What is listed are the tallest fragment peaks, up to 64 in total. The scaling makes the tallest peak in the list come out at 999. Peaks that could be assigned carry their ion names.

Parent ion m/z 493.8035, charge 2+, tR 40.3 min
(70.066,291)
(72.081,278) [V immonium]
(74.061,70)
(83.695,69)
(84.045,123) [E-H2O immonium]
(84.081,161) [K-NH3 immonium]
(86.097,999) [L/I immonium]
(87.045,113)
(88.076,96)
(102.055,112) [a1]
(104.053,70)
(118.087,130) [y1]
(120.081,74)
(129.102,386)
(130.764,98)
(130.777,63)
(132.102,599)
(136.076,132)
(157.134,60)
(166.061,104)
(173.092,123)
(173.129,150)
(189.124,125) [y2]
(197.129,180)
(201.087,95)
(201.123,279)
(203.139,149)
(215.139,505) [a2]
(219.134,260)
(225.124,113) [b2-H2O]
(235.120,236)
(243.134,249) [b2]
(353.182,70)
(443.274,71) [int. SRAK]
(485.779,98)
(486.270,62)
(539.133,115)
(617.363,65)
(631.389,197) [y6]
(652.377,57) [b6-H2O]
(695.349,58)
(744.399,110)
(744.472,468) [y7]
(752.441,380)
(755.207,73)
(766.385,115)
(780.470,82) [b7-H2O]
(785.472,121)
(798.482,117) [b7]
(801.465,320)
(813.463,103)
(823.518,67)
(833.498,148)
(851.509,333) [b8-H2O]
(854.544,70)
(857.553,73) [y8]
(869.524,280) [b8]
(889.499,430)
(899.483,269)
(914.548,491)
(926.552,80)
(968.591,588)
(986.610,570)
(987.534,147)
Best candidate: ELLSRAKAV - 99%
PTMs: none; Molecular formula: C43H79N13O13; Calculated mass: 985.5920 Da; Mass error: +0.4 ppm; Explained intensity: 35%; Bonds covered: 5 of 8; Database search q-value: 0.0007; Protein match: A-kinase anchor protein 17A (AKAP17A, Q02040); Precursor neutral mass: 985.592 Da

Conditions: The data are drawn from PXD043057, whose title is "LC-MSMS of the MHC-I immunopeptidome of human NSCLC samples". Species: Homo sapiens. The sample: material: lung tumor tissue; clinical group: non-small cell lung carcinoma; extract: MHC class I immunoprecipitation (W6/32), eluted peptides. No protease was used to prepare these peptides. The data come from orbitrap.